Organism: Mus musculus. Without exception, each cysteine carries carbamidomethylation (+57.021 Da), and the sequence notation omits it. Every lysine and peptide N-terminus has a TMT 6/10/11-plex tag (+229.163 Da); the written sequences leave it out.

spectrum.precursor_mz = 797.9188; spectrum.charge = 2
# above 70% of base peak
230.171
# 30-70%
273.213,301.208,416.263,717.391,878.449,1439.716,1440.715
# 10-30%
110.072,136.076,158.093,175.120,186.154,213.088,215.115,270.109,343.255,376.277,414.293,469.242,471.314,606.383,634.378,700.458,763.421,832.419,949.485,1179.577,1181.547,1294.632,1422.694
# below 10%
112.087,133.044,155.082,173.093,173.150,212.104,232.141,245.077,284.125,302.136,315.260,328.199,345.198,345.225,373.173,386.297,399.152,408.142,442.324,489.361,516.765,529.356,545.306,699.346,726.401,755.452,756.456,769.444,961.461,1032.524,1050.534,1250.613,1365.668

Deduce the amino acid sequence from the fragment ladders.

With a charge of 2+, the precursor at m/z 797.9188 amounts to 1593.823 Da as a neutral molecule.

For the y series, read from the C-terminus and start from water plus a proton (19.018):
y1 175.120: +156.102 = R
y2 232.141: +57.021 = G
y3 345.225: +113.084 = L/I
y4 416.263: +71.038 = A
y5 545.306: +129.043 = a gap consistent with E
y7 717.391: +172.085 = a gap (could be A + T, in either order)
y8 832.419: +115.028 = a gap consistent with D
y9 961.461: +129.042 = E
y11 1181.547: +220.086 = a gap (could be G + Y, in either order)
y12 1294.632: +113.085 = L/I
Whole peptide (MH+) minus the last y ion: 300.20 = A with the terminal +229.16

b ladder from the N-terminus, baseline proton = 1.007:
b1 301.208: +300.201 = A with the terminal +229.16
b2 414.293: +113.085 = L/I
b3 471.314: +57.021 = G
b4 634.378: +163.064 = Y
b5 763.421: +129.043 = E
b6 878.449: +115.028 = a gap consistent with D
b7 949.485: +71.036 = A
b8 1050.534: +101.049 = T
b9 1179.577: +129.043 = a gap consistent with E
b10 1250.613: +71.036 = A
Whole peptide (MH+, less water) minus the last b ion: 326.21 = an unresolved gap

Sequence with mass gaps: ALGYE[115.028 Da]AT[129.043 Da]ALGR. Any L could be I.

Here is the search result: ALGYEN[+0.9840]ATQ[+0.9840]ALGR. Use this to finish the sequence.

- N[+0.9840]: calculated 115.027, observed 115.028
- Q[+0.9840]: calculated 129.043, observed 129.043
Whole peptide: calculated 1593.820 Da, measured 1593.823.

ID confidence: very strong, 99%
Assignments: 112.087 imm(R-NH3) | 136.076 imm(Y) | 155.082 int AT-H2O | 158.093 y1-NH3 | 173.093 int AT | 175.120 y1 | 215.115 y2-NH3 | 230.171 intact tag | 232.141 y2 | 245.077 int EN[+0.9840] | 273.213 a1 | 284.125 int ATQ[+0.9840]-H2O | 301.208 b1 | 302.136 int ATQ[+0.9840] | 328.199 y3-NH3 | 345.225 y3 | 373.173 int ATQ[+0.9840]A | 386.297 a2 | 408.142 int YEN[+0.9840] | 414.293 b2 | 416.263 y4 | 471.314 b3 | 545.306 y5 | 606.383 a4 | 634.378 b4 | 717.391 y7 | 763.421 b5 | 832.419 y8 | 878.449 b6 | 949.485 b7 | 961.461 y9 | 1032.524 b8-H2O | 1050.534 b8 | 1179.577 b9 | 1181.547 y11 | 1250.613 b10 | 1294.632 y12